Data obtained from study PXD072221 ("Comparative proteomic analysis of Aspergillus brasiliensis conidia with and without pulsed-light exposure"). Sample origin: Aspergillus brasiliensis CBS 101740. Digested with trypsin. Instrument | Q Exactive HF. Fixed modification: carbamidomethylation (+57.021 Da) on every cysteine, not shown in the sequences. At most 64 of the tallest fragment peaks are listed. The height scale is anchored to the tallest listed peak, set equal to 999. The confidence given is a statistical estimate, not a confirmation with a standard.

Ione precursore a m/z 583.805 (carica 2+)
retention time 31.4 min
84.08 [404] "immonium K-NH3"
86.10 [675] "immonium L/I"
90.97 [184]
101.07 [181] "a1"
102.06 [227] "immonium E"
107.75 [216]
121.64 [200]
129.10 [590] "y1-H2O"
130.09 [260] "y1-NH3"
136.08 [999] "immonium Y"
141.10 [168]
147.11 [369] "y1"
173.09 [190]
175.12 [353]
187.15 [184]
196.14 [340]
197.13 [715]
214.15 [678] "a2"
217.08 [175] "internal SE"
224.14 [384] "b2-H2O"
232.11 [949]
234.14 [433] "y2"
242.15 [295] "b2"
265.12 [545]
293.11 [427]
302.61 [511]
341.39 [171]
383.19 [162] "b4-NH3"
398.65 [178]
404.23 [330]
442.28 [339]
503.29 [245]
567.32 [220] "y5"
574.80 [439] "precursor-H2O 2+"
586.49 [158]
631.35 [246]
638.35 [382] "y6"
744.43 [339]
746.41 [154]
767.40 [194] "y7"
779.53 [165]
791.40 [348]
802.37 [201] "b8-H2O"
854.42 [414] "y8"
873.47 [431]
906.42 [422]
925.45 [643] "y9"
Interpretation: QLASEAYGLSK
ID confidence: 0.99
Modifications: none
Monoisotopic mass: 1165.5979 Da
Intensity explained: 49%
Cleavages seen: 7 of 10
Protein's organism: Aspergillus brasiliensis
Observed mass: 1165.595 Da
Stretches of unproven order: Q1-L2, Y7-L9
Probably co-isolated: YEELQVTAGR, charge 2, m/z 583.30; its peaks: 175.12 -> y1, 293.11 -> b2, 404.23 -> y4, 503.29 -> y5, 631.35 -> y6, 744.43 -> y7, 873.47 -> y8